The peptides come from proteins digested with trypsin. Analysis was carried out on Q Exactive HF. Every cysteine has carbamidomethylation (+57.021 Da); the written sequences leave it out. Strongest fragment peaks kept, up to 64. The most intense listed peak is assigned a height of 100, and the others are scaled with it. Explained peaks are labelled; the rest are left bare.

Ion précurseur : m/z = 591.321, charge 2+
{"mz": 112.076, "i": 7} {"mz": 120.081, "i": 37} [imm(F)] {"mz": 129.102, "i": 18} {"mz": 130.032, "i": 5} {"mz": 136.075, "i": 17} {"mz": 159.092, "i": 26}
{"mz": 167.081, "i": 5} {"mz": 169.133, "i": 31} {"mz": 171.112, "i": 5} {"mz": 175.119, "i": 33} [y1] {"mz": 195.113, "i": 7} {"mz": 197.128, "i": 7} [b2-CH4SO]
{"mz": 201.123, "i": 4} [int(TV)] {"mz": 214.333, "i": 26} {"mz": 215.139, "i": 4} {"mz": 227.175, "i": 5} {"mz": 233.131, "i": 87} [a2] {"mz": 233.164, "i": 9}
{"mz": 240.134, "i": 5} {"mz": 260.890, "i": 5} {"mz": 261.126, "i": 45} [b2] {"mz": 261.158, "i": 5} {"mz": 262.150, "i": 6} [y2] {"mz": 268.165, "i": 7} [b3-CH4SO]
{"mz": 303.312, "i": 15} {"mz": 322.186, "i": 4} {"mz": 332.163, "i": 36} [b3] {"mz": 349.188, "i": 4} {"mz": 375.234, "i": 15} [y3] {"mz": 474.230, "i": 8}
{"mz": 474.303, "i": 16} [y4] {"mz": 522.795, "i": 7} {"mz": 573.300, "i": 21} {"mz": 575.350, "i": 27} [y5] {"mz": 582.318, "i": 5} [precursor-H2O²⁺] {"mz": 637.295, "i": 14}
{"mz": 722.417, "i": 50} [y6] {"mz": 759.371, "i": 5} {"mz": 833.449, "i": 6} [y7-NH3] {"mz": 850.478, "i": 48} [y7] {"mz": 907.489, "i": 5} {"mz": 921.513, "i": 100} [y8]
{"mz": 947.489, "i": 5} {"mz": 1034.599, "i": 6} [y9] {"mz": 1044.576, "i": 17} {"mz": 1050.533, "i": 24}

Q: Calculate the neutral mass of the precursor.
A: The m/z less the proton mass (1.00728), all multiplied by 2, is 1180.627 Da.

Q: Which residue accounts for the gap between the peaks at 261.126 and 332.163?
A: Observed difference: 71.037. Matching residue: alanine (A). Residue mass: 71.037.

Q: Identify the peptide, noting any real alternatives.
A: M(ox)LAQFTVLSR
Certainty: 99%

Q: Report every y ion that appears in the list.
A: y1, y2, y3, y4, y5, y6, y7, y8 and y9.

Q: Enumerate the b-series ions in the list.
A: b2 and b3.

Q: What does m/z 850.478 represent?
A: At m/z 850.478 the ion is y7, which denotes the last 7 residues (QFTVLSR), charge 1+.

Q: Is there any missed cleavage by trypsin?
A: No missed cleavages.